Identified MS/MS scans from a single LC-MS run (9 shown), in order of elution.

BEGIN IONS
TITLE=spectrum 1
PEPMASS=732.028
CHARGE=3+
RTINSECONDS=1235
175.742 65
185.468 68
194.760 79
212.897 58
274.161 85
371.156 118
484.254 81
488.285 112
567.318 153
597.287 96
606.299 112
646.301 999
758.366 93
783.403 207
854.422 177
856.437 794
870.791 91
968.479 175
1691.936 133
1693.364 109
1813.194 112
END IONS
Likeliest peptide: AREPLSEANNQQPLPGSEEK (confidence 0.90)
Calculated mass: 2193.0662 Da; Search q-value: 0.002; Observed mass: 2193.062 Da
Fragment ions:
mz,ion
371.156,internal PGSE
567.318,b5
597.287,b11-NH3^2
646.301,y6
783.403,b7
854.422,b8
856.437,y8
968.479,b9

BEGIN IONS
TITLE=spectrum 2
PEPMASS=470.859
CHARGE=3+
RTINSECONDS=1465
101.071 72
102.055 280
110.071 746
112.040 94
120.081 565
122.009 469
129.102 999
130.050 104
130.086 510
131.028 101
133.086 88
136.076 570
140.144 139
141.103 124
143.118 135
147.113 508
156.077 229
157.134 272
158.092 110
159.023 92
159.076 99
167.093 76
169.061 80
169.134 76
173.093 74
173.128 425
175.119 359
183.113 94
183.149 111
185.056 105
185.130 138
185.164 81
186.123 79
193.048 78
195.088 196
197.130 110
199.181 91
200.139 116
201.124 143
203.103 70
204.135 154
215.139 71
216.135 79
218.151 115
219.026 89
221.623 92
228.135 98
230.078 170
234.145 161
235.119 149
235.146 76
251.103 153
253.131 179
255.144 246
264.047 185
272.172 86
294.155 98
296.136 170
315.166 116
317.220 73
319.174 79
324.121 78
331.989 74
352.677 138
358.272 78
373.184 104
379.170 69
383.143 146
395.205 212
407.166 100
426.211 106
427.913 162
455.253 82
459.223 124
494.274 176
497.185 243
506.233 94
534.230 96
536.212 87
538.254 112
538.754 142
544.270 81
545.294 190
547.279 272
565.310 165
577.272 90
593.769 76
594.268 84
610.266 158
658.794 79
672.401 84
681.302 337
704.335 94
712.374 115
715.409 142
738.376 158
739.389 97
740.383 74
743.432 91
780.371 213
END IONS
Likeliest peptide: C[+45.9877]GETGHVAINC[+45.9877]SK (confidence 0.90)
Observed mass: 1409.555 Da
Fragment ions:
mz,ion
102.055,Imm-E
110.071,Imm-H
122.009,a1
129.102,y1-H2O
130.086,y1-NH3
147.113,y1
216.135,y2-H2O
234.145,y2
294.155,internal GHV
296.136,internal TGH
383.143,y3
395.205,internal TGHV
459.223,y8^2
497.185,y4
538.254,y10^2
538.754,y10^2 iso1
593.769,y11-H2O^2
594.268,y11-NH3^2
610.266,y5
681.302,y6
780.371,y7

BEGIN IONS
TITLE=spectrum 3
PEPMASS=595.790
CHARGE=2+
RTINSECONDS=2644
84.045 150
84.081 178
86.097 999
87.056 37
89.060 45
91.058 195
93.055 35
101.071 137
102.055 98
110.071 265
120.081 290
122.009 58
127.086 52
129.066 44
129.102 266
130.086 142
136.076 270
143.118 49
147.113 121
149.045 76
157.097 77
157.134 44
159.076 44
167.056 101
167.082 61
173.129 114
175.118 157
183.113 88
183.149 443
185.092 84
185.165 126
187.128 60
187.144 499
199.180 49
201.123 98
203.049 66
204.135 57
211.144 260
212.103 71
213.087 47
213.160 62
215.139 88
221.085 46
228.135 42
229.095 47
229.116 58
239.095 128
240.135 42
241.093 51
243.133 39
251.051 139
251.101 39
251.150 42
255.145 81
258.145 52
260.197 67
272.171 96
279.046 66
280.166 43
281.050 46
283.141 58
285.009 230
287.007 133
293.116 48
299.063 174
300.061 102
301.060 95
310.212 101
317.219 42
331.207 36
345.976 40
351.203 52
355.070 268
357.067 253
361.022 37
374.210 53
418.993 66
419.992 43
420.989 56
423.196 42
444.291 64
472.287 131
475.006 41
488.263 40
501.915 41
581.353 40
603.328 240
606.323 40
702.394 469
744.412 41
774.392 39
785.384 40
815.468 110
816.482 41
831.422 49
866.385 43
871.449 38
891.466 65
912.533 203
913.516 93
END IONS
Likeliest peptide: C[+45.9877]EPIVMTVPR (confidence 0.90)
Observed mass: 1189.565 Da
Fragment ions:
mz,ion
84.045,Imm-E-H2O
86.097,Imm-L/I
102.055,Imm-E
122.009,a1
175.118,y1
251.051,a2
255.145,y2-NH3
272.171,y2
279.046,b2
310.212,internal PIV
472.287,y4
603.328,y5
702.394,y6
815.468,y7
912.533,y8

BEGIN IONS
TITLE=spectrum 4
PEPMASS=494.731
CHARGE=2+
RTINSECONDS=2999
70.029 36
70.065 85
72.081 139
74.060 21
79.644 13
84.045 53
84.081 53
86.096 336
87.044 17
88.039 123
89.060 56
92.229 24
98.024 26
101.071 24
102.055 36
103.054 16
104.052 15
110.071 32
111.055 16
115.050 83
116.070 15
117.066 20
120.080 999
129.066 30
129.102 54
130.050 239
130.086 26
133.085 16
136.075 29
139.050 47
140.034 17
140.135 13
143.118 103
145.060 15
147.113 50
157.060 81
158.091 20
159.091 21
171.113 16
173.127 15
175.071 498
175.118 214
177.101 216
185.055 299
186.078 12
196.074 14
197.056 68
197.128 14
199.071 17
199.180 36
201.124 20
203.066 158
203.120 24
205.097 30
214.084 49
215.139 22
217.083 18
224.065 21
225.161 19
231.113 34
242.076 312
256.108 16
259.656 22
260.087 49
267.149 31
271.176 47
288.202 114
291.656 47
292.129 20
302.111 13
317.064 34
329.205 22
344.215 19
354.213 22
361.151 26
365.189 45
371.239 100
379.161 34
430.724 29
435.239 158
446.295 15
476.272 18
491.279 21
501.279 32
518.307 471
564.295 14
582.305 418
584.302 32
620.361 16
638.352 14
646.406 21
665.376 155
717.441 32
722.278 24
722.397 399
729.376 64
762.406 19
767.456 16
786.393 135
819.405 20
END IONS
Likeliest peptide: DSGFFM[Oxidation]LR (confidence 0.99)
Calculated mass: 987.4484 Da; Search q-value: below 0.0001; From protein: mitogen-activated protein kinase kinase kinase (MAP3K5, A0A8C0M897); Observed mass: 987.447 Da
Fragment ions:
mz,ion
86.096,Imm-L/I
88.039,a1
104.052,Imm-M
117.066,internal SG-CO
120.080,Imm-F
145.060,internal SG
158.091,y1-NH3
175.071,a2
175.118,y1
177.101,internal GF-CO
185.055,b2-H2O
203.066,b2
205.097,internal GF
242.076,b3-H2O
259.656,y4-CH4SO^2
260.087,b3
271.176,y2-NH3
288.202,y2
291.656,y4^2
292.129,internal SGF
365.189,y5^2
371.239,y3-CH4SO
435.239,y3
518.307,y4-CH4SO
564.295,y4-H2O
582.305,y4
665.376,y5-CH4SO
722.397,y6-CH4SO
729.376,y5
786.393,y6

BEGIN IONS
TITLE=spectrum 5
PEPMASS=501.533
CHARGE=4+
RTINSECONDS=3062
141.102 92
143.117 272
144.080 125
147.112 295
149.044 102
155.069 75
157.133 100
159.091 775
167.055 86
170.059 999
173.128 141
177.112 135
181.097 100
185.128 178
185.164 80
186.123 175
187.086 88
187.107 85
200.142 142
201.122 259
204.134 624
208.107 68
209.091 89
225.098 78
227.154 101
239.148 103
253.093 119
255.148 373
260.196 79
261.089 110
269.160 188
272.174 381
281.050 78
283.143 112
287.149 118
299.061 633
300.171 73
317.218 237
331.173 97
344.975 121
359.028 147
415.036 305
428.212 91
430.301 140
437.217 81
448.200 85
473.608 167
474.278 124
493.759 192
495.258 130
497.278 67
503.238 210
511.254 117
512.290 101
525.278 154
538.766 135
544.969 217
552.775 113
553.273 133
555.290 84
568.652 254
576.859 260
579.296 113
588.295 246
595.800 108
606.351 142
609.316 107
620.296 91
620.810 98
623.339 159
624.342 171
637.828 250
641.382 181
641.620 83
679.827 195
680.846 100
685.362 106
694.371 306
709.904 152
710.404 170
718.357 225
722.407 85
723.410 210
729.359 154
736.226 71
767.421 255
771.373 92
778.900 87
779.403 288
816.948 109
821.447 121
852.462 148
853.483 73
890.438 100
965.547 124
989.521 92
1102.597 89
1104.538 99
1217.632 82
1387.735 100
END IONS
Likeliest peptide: WLAVDHEGVRPDVVLLGK (confidence 0.99)
Calculated mass: 2002.1000 Da; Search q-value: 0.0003; Observed mass: 2002.103 Da
Fragment ions:
mz,ion
147.112,y1
159.091,Imm-W
186.123,y2-H2O
187.107,y2-NH3
204.134,y2
272.174,a2
300.171,b2
317.218,y3
430.301,y4
473.608,y13^3
497.278,precursor-NH3^4
525.278,b14^3
544.969,y15^3
568.652,y16^3
576.859,y11^2
606.351,y17^3
641.382,y12^2
679.827,b12-NH3^2
709.904,y13^2
710.404,y13^2 iso1
729.359,b13-NH3^2
767.421,y14^2
778.900,b14-NH3^2
816.948,y15^2
852.462,y16^2

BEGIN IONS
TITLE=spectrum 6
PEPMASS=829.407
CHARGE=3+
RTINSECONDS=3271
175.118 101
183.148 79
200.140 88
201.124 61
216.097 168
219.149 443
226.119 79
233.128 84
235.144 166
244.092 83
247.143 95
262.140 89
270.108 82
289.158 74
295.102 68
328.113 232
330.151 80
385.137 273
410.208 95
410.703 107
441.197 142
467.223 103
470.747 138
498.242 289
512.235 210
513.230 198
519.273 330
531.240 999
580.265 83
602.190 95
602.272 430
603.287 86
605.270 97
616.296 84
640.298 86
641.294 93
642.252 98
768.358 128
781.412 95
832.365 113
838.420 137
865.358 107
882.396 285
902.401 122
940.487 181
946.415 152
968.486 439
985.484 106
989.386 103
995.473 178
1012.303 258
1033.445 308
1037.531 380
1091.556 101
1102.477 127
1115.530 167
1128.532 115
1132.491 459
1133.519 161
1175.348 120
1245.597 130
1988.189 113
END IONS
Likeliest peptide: VFPDDLAQQNLIVSNTEAPGDDK (confidence 0.90)
Calculated mass: 2485.1973 Da; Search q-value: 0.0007; Observed mass: 2485.199 Da
Fragment ions:
mz,ion
219.149,a2
226.119,internal APG
247.143,b2
262.140,y2
270.108,internal PGD
328.113,internal PDD
385.137,internal PGDD
441.197,internal PDDL
512.235,internal PDDLA
513.230,y5-H2O
531.240,y5
602.272,y6
832.365,y8
946.415,y9
1033.445,y10
1128.532,b10
1132.491,y11
1245.597,y12

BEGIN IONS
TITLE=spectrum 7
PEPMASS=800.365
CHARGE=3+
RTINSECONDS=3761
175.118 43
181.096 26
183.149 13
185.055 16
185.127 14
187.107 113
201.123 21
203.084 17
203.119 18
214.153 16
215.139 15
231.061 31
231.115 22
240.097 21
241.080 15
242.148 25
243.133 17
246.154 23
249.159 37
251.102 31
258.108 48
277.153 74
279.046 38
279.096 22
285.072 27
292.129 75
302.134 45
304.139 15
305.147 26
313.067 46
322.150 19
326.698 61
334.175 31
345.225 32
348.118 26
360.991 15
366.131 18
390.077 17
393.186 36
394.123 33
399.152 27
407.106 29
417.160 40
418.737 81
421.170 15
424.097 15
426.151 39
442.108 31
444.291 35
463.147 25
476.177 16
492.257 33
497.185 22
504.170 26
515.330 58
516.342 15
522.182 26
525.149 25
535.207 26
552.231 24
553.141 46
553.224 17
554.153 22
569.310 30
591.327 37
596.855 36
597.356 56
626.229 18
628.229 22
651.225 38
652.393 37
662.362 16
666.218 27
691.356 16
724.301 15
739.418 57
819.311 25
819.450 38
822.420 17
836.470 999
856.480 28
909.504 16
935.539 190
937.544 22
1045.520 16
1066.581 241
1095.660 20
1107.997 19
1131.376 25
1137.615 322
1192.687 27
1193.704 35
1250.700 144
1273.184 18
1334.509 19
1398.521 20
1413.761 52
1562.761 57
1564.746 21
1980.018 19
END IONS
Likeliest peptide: SVDDYQEC[+45.9877]YLAMVPSHAVVAR (confidence 0.90)
From protein: Serotransferrin (TF, Q29443); Observed mass: 2398.073 Da
Fragment ions:
mz,ion
175.118,y1
185.127,internal LA
187.107,b2
203.084,internal AM
203.119,internal MV-CO
231.061,internal DD
231.115,internal MV
240.097,internal QE-H2O
246.154,y2
249.159,internal YL-CO
251.102,internal DY-CO
258.108,internal QE
277.153,internal YL
279.046,internal EC[+45.9877]
279.096,internal DY
285.072,internal C[+45.9877]Y-CO
292.129,internal YQ
302.134,b3
304.139,internal PSH-H2O
313.067,internal C[+45.9877]Y
322.150,internal PSH
326.698,y6^2
345.225,y3
393.186,internal PSHA
394.123,internal DDY
399.152,b4-H2O
407.106,internal QEC[+45.9877]
417.160,b4
418.737,y8^2
421.170,internal YQE
424.097,internal EC[+45.9877]Y-H2O
426.151,internal C[+45.9877]YL
442.108,internal EC[+45.9877]Y
444.291,y4
492.257,internal PSHAV
497.185,internal C[+45.9877]YLA
515.330,y5
522.182,internal DDYQ
569.310,y11^2
591.327,internal PSHAVV
652.393,y6
739.418,y7
819.311,b7-H2O
819.450,y8-NH3
836.470,y8
935.539,y9
1066.581,y10
1131.376,b9-H2O
1137.615,y11
1250.700,y12
1413.761,y13
1562.761,y14

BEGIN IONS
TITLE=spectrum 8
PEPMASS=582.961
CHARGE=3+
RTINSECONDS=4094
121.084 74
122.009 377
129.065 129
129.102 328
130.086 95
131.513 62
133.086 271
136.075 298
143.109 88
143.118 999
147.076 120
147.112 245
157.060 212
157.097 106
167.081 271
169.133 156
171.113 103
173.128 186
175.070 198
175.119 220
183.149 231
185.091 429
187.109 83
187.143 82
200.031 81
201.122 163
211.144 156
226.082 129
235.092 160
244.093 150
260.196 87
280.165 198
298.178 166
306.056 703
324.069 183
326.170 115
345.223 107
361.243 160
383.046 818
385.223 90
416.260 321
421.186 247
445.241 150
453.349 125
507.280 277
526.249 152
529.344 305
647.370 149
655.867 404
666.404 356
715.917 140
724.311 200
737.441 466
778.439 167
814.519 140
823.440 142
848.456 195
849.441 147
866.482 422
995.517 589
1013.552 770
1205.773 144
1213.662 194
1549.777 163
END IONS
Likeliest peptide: SSC[+45.9877]LPSIFEAHIAGLR (confidence 0.90)
From protein: Keratin, type II cytoskeletal 7 (KRT86, A0A8I3PV96); Observed mass: 1745.861 Da
Fragment ions:
mz,ion
147.076,a2
157.060,b2-H2O
175.070,b2
175.119,y1
280.165,internal LPS-H2O
298.178,internal LPS
306.056,b3-H2O
324.069,b3
345.223,y3
416.260,y4
445.241,internal PSIF
507.280,y9^2
529.344,y5
655.867,y12^2
666.404,y6
737.441,y7
866.482,y8
1013.552,y9
1213.662,y11

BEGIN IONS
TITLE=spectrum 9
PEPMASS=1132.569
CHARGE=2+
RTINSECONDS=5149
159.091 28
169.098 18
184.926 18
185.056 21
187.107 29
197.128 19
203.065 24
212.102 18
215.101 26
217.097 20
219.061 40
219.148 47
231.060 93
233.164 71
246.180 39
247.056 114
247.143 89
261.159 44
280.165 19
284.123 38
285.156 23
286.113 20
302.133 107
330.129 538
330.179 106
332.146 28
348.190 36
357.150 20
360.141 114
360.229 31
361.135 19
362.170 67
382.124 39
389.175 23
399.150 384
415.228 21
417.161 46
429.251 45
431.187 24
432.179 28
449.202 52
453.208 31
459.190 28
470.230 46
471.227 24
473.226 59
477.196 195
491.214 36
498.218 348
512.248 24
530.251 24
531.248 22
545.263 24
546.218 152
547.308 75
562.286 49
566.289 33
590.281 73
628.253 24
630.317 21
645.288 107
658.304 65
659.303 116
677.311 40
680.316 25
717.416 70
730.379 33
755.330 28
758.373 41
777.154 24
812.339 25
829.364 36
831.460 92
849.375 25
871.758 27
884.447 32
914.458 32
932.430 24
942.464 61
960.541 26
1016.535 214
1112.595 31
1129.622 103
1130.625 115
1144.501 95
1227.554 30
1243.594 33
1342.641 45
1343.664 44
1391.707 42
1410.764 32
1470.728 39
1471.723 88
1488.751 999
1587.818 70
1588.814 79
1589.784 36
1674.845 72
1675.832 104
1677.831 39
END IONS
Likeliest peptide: DDVFLSVPC[+45.9877]ILGQNGISDVVK (confidence 0.90)
Observed mass: 2263.123 Da
Fragment ions:
mz,ion
169.098,internal SV-H2O
187.107,internal SV
197.128,internal VP
203.065,a2
215.101,internal DV
219.061,internal PC[+45.9877]-CO
219.148,internal VF-CO
231.060,b2
233.164,internal FL-CO
246.180,y2
247.056,internal PC[+45.9877]
247.143,internal VF
261.159,internal FL
285.156,internal NGI
302.133,a3
330.129,b3
330.179,internal FLS-H2O
348.190,internal FLS
357.150,internal GQNG
360.141,internal PC[+45.9877]I
360.229,internal VFL
362.170,internal DVF
449.202,a4
459.190,b4-H2O
473.226,internal PC[+45.9877]IL
477.196,b4
547.308,y5
562.286,a5
590.281,b5
658.304,internal PC[+45.9877]ILGQ
659.303,b6-H2O
677.311,b6
717.416,y7
758.373,b7-H2O
831.460,y8
1016.535,y10
1112.595,y11-NH3
1129.622,y11
1130.625,y11 iso1
1391.707,y13
1470.728,y14-H2O
1471.723,y14-NH3
1488.751,y14
1587.818,y15
1588.814,y15 iso1
1674.845,y16

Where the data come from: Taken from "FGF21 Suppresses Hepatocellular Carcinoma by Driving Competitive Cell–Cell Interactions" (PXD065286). organism=Canis lupus familiaris. The study asks how oncogenic hepatocytes trigger cell competition through FGF21, and whether S-nitrosylation of ASK1 drives this. This proteomics run maps S-nitrosylated cysteines on FLAG-tagged canine ASK1 from MDCK cells after tetracycline-induced Scrib knockdown. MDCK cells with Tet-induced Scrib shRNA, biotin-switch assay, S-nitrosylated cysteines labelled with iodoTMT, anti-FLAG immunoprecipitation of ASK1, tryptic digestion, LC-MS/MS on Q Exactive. The sample: strain: MDCK; material: cells; genotype: FLAG-tagged ASK1 stable expression with tetracycline-inducible Scrib shRNA; extract: biotin switch, anti-FLAG immunoprecipitation of ASK1, trypsin digest. Proteins were subjected to digestion with trypsin. Instrument used: Q Exactive.